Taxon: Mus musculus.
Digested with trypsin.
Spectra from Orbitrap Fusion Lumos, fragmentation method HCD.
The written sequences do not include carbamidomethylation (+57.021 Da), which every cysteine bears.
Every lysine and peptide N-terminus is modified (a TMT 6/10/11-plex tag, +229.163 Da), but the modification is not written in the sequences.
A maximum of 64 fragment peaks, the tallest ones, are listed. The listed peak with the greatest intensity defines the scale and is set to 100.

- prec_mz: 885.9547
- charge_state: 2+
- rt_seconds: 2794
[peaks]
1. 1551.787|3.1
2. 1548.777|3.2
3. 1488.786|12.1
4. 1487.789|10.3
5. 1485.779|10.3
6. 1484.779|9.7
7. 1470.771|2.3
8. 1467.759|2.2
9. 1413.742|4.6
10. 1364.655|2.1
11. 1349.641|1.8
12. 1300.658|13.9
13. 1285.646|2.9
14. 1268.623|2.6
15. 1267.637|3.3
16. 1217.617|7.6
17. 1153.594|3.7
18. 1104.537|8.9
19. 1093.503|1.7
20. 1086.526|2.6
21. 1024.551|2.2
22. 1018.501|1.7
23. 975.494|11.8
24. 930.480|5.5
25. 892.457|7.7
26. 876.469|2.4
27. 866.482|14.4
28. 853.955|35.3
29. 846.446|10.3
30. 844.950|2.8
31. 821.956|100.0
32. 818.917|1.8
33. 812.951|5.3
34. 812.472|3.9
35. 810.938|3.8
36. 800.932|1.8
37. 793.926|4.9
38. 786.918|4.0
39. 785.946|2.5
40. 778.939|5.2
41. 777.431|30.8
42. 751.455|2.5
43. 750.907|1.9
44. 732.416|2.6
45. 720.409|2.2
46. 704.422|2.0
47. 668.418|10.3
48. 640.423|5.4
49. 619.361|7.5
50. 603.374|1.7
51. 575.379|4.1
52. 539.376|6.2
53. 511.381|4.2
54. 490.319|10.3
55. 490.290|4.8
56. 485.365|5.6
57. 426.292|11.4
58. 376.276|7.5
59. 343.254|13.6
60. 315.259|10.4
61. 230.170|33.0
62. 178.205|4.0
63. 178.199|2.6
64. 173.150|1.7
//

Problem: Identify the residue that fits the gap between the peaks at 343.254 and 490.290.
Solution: The two peaks differ by 147.036; this matches methionine (M) with oxidation, residue mass 147.035.

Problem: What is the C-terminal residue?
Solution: Lysine, i.e. K.

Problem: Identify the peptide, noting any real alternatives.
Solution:
1) LM[Oxidation]IEM[Oxidation]DGTENK 99%

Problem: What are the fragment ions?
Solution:
mz,ion
853.955,parent-CH4SO++
230.170,tag ion
777.431,y5
343.254,b1
975.494,y7-CH4SO
426.292,b2-CH4SO
315.259,a1
490.319,y2
668.418,b4-CH4SO
1104.537,y8-CH4SO
892.457,y6
1217.617,y9-CH4SO
619.361,y3
376.276,y1
539.376,b3-CH4SO
930.480,b6-CH4SO
490.290,b2
575.379,a3
732.416,b4
720.409,y4
1364.655,y10-CH4SO
704.422,a4
603.374,b3

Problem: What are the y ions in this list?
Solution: y1, y2, y3, y4, y5 and y6.

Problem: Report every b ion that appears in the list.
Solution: b1, b2, b3 and b4.

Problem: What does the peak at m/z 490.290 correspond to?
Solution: The signal at m/z 490.290 corresponds to b2, namely the first 2 residues (LM), charge 1+.